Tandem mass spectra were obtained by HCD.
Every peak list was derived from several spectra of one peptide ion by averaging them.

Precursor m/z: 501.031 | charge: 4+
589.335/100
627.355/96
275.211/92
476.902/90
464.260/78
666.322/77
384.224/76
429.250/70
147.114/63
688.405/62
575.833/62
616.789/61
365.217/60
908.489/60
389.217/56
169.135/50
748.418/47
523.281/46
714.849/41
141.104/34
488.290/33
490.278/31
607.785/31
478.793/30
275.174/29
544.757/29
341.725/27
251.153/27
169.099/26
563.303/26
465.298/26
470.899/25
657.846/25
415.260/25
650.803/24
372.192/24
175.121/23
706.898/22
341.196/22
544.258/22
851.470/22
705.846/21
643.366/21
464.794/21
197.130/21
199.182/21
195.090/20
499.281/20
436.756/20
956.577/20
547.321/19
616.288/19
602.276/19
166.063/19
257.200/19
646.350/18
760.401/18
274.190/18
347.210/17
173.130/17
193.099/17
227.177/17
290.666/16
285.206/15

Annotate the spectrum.
147.114 is y1; 275.174 is y3; 389.217 is y4; 488.290 is y5; 589.335 is y6; 688.405 is y7; 851.470 is y8; 908.489 is y9; 523.281 is y10++; 646.350 is y12++; 285.206 is b2; 956.577 is b8; 478.793 is b8++; 547.321 is b9++; 365.217 is b9+++; 575.833 is b10++; 384.224 is b10+++; 706.898 is b12++; 372.192 is y4-NH3; 465.298 is b4-H2O; 290.666 is b5-NH3++; 347.210 is b6-NH3++; 748.418 is b13-H2O++; 195.090 is HG internal

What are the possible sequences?
RKPTNLFVHGYVTVNGAK
ID confidence: 0.99

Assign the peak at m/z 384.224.
The ion b10+++ gives the peak at m/z 384.224; it corresponds to the first 10 residues (RKPTNLFVHG), charge 3+.

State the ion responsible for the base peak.
The ion at m/z 589.335 is y6, corresponding to the last 6 residues (TVNGAK), charge 1+.

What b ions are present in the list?
b2, b8, b9, b10 and b12.